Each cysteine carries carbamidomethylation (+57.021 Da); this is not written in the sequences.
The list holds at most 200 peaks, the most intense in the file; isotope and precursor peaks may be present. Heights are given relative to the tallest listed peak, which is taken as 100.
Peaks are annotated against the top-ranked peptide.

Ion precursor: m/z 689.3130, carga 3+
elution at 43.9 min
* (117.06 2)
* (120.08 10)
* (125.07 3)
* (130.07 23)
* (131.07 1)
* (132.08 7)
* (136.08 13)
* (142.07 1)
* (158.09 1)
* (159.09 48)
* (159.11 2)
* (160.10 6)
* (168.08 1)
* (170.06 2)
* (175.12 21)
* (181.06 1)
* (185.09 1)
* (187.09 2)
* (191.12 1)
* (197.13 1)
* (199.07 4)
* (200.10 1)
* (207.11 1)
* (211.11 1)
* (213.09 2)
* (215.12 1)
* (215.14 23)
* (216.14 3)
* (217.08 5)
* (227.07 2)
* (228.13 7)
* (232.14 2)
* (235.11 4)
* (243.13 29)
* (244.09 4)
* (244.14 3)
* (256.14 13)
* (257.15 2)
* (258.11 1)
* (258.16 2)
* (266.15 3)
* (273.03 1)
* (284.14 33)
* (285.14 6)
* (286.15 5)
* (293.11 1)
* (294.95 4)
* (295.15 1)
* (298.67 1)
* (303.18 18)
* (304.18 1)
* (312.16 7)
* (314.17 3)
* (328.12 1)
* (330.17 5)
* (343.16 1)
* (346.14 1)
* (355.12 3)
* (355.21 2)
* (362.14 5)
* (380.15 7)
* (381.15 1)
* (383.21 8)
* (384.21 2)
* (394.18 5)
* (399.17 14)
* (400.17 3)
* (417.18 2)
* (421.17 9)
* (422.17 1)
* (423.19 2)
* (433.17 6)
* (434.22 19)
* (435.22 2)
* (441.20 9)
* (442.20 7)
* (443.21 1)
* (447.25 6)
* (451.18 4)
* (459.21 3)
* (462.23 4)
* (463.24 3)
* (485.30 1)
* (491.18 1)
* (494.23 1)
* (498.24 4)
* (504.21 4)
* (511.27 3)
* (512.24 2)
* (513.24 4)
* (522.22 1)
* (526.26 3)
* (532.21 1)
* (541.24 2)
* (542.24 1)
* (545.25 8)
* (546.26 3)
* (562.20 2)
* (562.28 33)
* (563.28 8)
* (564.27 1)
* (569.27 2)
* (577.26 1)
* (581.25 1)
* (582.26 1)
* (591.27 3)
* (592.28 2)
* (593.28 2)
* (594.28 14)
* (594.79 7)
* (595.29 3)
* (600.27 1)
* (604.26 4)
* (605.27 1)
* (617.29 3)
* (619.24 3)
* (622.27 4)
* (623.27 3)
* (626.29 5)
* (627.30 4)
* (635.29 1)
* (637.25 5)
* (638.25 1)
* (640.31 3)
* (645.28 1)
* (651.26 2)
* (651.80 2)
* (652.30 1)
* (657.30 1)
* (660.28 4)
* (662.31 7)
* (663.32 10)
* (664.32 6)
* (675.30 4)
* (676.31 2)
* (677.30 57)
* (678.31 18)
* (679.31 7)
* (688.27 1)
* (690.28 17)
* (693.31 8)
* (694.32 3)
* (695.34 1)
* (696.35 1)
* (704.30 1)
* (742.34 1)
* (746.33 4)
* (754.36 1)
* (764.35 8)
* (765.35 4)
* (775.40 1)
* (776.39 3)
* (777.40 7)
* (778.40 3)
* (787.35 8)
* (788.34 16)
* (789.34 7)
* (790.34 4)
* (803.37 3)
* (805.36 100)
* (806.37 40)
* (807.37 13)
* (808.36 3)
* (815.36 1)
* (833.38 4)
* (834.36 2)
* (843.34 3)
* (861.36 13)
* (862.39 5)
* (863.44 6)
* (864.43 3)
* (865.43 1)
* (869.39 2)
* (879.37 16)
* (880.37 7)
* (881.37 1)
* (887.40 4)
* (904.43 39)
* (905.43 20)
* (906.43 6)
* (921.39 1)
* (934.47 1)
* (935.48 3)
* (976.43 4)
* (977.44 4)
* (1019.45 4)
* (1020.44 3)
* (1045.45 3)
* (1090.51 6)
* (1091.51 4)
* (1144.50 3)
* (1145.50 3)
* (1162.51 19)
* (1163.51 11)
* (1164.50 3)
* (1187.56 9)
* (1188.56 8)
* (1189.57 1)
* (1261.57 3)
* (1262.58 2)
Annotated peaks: 175.12 [y1 +R]; 303.18 [y2 +Q]; 434.22 [y3 +M]; 562.28 [y4 +Q]; 677.30 [y5 +D]; 805.36 [y6 +Q]; 904.43 [y7 +V]; 1090.51 [y8 +W]; 1187.56 [y9 +P]; 594.28 [y9²⁺]; 651.80 [y10²⁺ +D]; 243.13 [b2 +LE]; 330.17 [b3 +S]; 459.21 [b4 +E]; 622.27 [b5 +Y]; 693.31 [b6 +A]; 764.35 [b7 +A]; 879.37 [b8 +D]; 976.43 [b9 +P]; 1162.51 [b10 +W]; 1261.57 [b11 +V]; 158.09 [y1-NH3]; 286.15 [y2-NH3]; 545.25 [y4-NH3]; 660.28 [y5-NH3]; 787.35 [y6-H2O]; 788.34 [y6-NH3]; 394.18 [y6-H2O²⁺]; 887.40 [y7-NH3]; 312.16 [b3-H2O]; 441.20 [b4-H2O]; 604.26 [b5-H2O]; 675.30 [b6-H2O]; 746.33 [b7-H2O]; 861.36 [b8-H2O]; 1144.50 [b10-H2O]; 215.14 [a2]; 185.09 [internal DP-CO]; 199.07 [internal ES-H2O]; 207.11 [internal YA-CO]; 213.09 [internal DP]; 217.08 [internal ES]; 228.13 [internal VQ]; 235.11 [internal YA]; 244.09 [internal QD]; 256.14 [internal PW-CO]; 258.11 [internal AAD]; 284.14 [internal PW]; 293.11 [internal EY]; 343.16 [internal VQD]; 362.14 [internal SEY-H2O]; 380.15 [internal SEY]; 383.21 [internal PWV]; 399.17 [internal DPW]; 421.17 [internal YAAD]; 451.18 [internal SEYA]; 498.24 [internal DPWV]; 511.27 [internal PWVQ]; 626.29 [internal PWVQD]; 136.08 [imm Y]; 159.09 [imm W]; 160.10 [imm W+i]; 216.14 [a2+i]; 244.14 [b2+i]; 257.15 [internal PW-CO+i]; 285.14 [internal PW+i]; 304.18 [y2+i]; 381.15 [internal SEY+i]; 384.21 [internal PWV+i]; 400.17 [internal DPW+i]; 422.17 [internal YAAD+i]; 435.22 [y3+i]; 546.26 [y4-NH3+i]; 563.28 [y4+i]; 594.79 [y9²⁺+i]; 595.29 [y9²⁺+2i]; 605.27 [b5-H2O+i]; 623.27 [b5+i]; 627.30 [internal PWVQD+i]; 652.30 [y10²⁺+i]; 676.31 [b6-H2O+i]; 678.31 [y5+i]; 679.31 [y5+2i]; 765.35 [b7+i]; 806.37 [y6+i]; 807.37 [y6+2i]; 880.37 [b8+i]; 881.37 [b8+2i]; 905.43 [y7+i]; 906.43 [y7+2i]; 977.44 [b9+i]; 1091.51 [y8+i]; 1145.50 [b10-H2O+i]; 1163.51 [b10+i]; 1164.50 [b10+2i]; 1188.56 [y9+i]; 1189.57 [y9+2i]
Candidate: LESEYAADPWVQDQMQR
Match confidence: confident
Lower-ranked matches: -
Modified residues: none; Precursor mass error: -1.9 ppm; Bond coverage: 15 of 16; Protein match: NudC domain-containing protein 2 (NUDCD2, Q8WVJ2); Residues: 104-120; Species: Homo sapiens; Neutral mass: 2064.917 Da; Order taken from the database: L1-E2

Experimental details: The biological material was derived from Homo sapiens. Peptides were fragmented with HCD.